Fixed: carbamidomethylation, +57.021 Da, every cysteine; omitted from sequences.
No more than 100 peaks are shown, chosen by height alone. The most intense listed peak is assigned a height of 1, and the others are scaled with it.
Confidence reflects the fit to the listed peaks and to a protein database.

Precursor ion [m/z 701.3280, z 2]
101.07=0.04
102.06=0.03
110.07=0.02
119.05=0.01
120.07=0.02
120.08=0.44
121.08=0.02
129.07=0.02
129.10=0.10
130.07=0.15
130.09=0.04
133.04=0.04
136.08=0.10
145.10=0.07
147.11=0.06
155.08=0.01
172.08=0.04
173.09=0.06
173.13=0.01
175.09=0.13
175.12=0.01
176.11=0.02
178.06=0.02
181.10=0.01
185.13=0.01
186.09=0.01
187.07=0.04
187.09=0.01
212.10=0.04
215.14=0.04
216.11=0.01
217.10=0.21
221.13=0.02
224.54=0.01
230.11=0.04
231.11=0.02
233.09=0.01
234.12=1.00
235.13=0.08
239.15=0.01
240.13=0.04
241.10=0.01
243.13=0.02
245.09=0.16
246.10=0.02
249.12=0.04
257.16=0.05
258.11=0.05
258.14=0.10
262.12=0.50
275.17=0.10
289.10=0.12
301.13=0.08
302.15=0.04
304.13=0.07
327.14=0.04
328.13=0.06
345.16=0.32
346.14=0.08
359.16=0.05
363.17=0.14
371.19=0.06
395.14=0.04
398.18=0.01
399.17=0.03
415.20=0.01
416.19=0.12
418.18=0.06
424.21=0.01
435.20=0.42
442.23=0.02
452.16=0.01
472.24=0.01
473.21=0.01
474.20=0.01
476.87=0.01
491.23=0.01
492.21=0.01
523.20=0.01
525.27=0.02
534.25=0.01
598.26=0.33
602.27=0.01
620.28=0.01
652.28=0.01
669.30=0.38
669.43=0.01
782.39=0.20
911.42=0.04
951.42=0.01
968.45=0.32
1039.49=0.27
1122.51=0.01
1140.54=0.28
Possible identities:
1. NFTAGEIAYCQK | very high, 99%
Modifications: only the fixed ones; Chemical formula: C61H92N16O20S; Error: +1.4 ppm; Matched intensity: 84%; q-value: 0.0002; Observed mass: 1400.641 Da; Order not shown by the fragments: N1-F2
Identified fragments: 147.11 y1, 275.17 y2, 435.20 y3, 598.26 y4, 669.30 y5, 782.39 y6, 911.42 y7, 968.45 y8, 1039.49 y9, 1140.54 y10, 262.12 b2, 363.17 b3, 491.23 b5, 129.10 y1-H2O, 130.09 y1-NH3, 257.16 y2-H2O, 258.14 y2-NH3, 418.18 y3-NH3, 652.28 y5-NH3, 951.42 y8-NH3, 245.09 b2-NH3, 345.16 b3-H2O, 346.14 b3-NH3, 416.19 b4-H2O, 473.21 b5-H2O, 474.20 b5-NH3, 234.12 a2, 129.07 internal AG, 145.10 internal TA-CO, 155.08 internal TA-H2O, 173.09 internal TA, 185.13 internal IA, 187.07 internal GE, 212.10 internal TAG-H2O, 215.14 internal EI-CO, 221.13 internal FT-CO, 230.11 internal TAG, 231.11 internal FT-H2O, 243.13 internal EI, 249.12 internal FT, 258.11 internal AGE, 289.10 internal CQ, 359.16 internal TAGE, 371.19 internal AGEI, 395.14 internal AYC, 452.16 internal YCQ, 523.20 internal AYCQ, 101.07 imm Q, 102.06 imm E, 120.08 imm F, 133.04 imm C(cam), 136.08 imm Y, 121.08 imm F isotope, 235.13 a2 isotope, 246.10 b2-NH3 isotope

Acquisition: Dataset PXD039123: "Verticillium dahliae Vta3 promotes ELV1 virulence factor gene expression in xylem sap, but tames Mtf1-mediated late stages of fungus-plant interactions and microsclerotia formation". The sample was prepared from Verticillium dahliae JR2. Conditions of this sample: strain: JR2; material: mycelium; medium: potato dextrose medium; time: 5 days growth; extract: GFP-Trap pull-down eluate. Peptides were generated by digestion with trypsin. Instrument used: Q Exactive HF. Fragments with a clear isotope pattern were recalculated as singly charged ions.